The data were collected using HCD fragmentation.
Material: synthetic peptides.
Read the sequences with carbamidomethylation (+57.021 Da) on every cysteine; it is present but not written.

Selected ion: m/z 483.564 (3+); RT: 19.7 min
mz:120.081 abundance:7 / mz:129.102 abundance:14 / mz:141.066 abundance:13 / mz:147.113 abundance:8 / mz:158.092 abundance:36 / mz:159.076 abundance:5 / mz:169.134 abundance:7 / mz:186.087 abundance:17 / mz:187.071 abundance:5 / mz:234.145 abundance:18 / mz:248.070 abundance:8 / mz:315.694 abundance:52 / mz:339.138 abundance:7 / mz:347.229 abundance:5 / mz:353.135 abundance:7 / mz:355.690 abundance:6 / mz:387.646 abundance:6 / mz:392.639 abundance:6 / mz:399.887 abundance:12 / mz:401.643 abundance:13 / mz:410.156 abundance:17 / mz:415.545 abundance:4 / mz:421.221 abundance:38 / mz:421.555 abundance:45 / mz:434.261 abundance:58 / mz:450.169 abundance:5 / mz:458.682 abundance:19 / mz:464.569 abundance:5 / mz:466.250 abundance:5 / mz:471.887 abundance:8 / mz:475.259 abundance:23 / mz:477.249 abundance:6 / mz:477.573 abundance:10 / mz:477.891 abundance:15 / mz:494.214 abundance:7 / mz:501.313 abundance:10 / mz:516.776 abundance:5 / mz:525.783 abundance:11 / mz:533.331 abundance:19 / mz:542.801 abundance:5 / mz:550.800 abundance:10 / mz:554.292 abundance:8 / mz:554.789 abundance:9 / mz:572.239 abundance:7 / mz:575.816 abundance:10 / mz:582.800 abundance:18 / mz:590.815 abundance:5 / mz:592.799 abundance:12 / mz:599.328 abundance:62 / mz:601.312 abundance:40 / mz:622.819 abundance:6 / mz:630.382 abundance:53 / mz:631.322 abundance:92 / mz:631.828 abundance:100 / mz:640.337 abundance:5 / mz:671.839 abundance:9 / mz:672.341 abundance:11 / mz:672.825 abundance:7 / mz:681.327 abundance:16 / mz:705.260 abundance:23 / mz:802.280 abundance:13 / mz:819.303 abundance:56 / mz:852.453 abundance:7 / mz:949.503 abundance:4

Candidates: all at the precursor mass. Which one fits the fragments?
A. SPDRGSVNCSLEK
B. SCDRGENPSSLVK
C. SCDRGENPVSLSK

C. Counting the matched b and y ions gives 2 for A, 12 for B and 15 for C.

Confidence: 0.99
Matched peaks: 129.102 (y1-H2O), 147.113 (y1), 159.076 (int. GE-CO), 187.071 (int. GE), 234.145 (y2), 248.070 (b2), 315.694 (y6++), 347.229 (y3), 353.135 (b6++), 401.643 (b7-NH3++), 410.156 (b7++), 434.261 (y4), 450.169 (b8-NH3++), 458.682 (b8++), 477.891 (parent-NH3+++), 533.331 (y5), 592.799 (y11-NH3++), 601.312 (y11++), 630.382 (y6), 681.327 (y12++), 705.260 (b6), 802.280 (b7-NH3), 819.303 (b7)